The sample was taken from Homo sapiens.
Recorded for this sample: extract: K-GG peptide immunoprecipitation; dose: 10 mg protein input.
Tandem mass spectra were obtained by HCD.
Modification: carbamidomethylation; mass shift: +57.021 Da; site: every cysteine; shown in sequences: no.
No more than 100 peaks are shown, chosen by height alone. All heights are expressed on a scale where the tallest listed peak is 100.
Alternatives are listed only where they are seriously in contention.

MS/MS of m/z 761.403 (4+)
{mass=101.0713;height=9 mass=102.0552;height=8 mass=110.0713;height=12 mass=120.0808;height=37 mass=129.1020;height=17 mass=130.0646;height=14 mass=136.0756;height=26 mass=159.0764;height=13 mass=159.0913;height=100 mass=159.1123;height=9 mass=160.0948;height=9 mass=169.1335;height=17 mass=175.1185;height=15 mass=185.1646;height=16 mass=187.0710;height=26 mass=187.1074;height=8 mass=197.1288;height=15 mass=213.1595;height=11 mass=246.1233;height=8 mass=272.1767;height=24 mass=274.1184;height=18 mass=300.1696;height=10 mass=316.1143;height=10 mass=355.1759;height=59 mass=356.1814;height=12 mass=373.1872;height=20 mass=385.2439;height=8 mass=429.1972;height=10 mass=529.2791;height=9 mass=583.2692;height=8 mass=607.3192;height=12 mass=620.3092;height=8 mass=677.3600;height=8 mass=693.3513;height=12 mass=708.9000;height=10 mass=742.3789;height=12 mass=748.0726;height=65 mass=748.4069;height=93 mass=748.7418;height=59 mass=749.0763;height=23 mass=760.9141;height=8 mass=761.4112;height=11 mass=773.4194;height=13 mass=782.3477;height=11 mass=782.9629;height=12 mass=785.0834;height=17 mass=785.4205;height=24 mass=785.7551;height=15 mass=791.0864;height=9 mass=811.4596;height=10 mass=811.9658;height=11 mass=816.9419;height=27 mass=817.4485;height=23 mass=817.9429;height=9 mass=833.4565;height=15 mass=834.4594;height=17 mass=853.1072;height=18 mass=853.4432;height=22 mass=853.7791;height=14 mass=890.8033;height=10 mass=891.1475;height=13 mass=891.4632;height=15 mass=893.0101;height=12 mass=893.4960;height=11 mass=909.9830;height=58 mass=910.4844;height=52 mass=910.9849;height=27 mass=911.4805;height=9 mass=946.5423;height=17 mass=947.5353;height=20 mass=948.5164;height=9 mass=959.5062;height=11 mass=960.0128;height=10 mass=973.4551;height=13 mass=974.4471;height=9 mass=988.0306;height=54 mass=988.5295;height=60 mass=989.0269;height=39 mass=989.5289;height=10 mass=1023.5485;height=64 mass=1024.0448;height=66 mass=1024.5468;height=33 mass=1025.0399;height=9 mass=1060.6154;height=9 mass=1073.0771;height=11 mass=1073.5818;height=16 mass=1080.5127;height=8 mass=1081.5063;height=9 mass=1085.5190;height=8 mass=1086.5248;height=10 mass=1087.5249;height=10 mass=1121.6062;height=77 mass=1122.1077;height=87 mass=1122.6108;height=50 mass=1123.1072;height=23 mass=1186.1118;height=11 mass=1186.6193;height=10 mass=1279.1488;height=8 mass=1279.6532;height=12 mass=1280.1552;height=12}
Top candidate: VSWLGEEPVAGVWSEKGQ(deam)VEVFALRRL
ID confidence: very likely
Bonds covered: 13 of 26 | Taxon: Homo sapiens | Residues the ladder does not order: V1-S2, G5-E6, K16-L27
Fragment assignments:
imm W	159.0913
y20^3+ isotope	748.4069
y20^2+ isotope	1122.1077
y20^2+	1121.6062
y18^2+ isotope	1024.0448
y20^3+	748.0726
y18^2+	1023.5485
y17^2+ isotope	988.5295
b3-H2O	355.1759
y20^3+ 2nd isotope	748.7418
y15^2+	909.9830
y17^2+	988.0306
y15^2+ isotope	910.4844
y20^2+ 2nd isotope	1122.6108
y17^2+ 2nd isotope	989.0269
imm F	120.0808
y18^2+ 2nd isotope	1024.5468
y15^2+ 2nd isotope	910.9849
y14^2+	816.9419
int(GE)	187.0710
y14^2+ isotope	817.4485
y20^3+ 3rd isotope	749.0763
y20^2+ 3rd isotope	1123.1072
y23^3+ isotope	853.4432
b3	373.1872
y23^3+	853.1072
y19^2+ isotope	1073.5818
y23^3+ 2nd isotope	853.7791
y13^2+	773.4194
y23^2+ 2nd isotope	1280.1552
y23^2+ isotope	1279.6532
b3-H2O isotope	356.1814
y19^2+	1073.0771
y21^2+	1186.1118
y16^2+	959.5062
y17^2+ 3rd isotope	989.5289
y24^3+	890.8033
y12^2+	708.9000
y16^2+ isotope	960.0128
y21^2+ isotope	1186.6193
a2	159.1123
y15^2+ 3rd isotope	911.4805
y21^3+	791.0864
imm W isotope	160.0948
y14^2+ 2nd isotope	817.9429
y18^2+ 3rd isotope	1025.0399
imm E	102.0552
b2	187.1074
y23^2+	1279.1488